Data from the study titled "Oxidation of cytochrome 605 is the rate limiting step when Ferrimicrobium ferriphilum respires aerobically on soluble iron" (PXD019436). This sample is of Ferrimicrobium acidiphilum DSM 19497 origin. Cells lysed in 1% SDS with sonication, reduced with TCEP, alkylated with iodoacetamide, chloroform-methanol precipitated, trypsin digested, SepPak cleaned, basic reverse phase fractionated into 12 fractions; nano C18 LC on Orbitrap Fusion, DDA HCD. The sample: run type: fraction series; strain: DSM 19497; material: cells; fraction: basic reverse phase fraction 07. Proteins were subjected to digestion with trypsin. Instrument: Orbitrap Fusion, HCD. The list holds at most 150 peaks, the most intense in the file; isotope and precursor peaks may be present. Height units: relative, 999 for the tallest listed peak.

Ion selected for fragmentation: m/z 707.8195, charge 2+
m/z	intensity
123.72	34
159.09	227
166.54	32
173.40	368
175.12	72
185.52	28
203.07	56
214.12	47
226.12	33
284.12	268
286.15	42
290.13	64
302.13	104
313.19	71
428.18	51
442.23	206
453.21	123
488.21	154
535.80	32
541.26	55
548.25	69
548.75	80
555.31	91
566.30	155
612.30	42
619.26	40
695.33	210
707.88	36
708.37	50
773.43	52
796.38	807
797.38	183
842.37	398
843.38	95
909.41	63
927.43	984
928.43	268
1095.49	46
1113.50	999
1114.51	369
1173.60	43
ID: DSVWMTQ[Deamidated]IYDR (very high)
Modifications: deamidation on Q7; Elemental formula: C62H91N15O21S; Theoretical neutral mass: 1413.6235 Da; Share of listed intensity explained: 74%; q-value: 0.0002; Source protein: Protein translocase subunit SecA (secA, A0A0D8FVV7); Observed mass: 1413.624 Da; Residues the ladder does not order: D1-S2, Y9-D10
Interpreted peaks:
175.12 y1
453.21 y3
566.30 y4
695.33 y5
796.38 y6
927.43 y7
1113.50 y8
203.07 b2
302.13 b3
488.21 b4
619.26 b5
909.41 y7-H2O
1095.49 y8-H2O
548.25 y8-H2O^2+
548.75 y8-NH3^2+
284.12 b3-H2O
286.15 internal-VW
159.09 W immonium
797.38 y6 13C
928.43 y7 13C
1114.51 y8 13C